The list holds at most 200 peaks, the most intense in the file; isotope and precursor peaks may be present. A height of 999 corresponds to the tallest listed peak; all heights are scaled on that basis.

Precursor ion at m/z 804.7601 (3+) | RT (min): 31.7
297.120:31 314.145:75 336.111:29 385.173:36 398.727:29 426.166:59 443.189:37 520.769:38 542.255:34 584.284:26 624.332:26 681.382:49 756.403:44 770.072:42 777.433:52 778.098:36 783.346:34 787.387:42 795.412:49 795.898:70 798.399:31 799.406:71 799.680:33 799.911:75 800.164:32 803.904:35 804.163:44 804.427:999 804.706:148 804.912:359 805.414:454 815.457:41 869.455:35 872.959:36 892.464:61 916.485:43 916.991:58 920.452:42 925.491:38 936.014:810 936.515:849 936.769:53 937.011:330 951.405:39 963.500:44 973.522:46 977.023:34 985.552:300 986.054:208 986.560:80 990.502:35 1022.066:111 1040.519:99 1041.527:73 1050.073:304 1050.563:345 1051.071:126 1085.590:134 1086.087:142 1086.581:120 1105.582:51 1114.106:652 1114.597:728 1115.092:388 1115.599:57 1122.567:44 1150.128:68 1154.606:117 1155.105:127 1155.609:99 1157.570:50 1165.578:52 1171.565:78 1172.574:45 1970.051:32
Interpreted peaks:
- y16++, 936.014
- y17+, 1970.051
- y17++, 985.552
- y18++, 1050.073
- y19++, 1085.590
- y20++, 1114.106
- b4+, 314.145
- b5+, 443.189
- b6+, 542.255
- y17-NH3++, 977.023
- y20-NH3++, 1105.582
- b4-NH3+, 297.120
- b5-NH3+, 426.166
- y16++ isotope, 936.515
- y16++ 2nd isotope, 937.011
- y17++ isotope, 986.054
- y17++ 2nd isotope, 986.560
- y19++ isotope, 1086.087
- y19++ 2nd isotope, 1086.581
Best hit: NAGAEVPYTILRPDRIPC(cam)GITV, probability 0.60
Observed mass: 2411.258 Da

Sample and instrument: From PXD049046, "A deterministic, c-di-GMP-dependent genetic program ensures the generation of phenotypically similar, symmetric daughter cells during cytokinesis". The sample material stems from Myxococcus xanthus. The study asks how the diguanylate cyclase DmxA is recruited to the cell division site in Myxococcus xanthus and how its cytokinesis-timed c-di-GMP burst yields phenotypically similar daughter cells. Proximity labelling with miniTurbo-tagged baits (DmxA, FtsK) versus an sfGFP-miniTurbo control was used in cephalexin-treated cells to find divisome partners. Sample conditions: material: cells; treatment: biotin 100 µM and cephalexin 35 µg/ml; time: 4 h; medium: 1% CTT liquid medium; extract: streptavidin enrichment of biotinylated proteins, on-bead tryptic digest. Enzymatic digestion was performed using trypsin. Which instrument and fragmentation? Orbitrap Exploris 480 and HCD.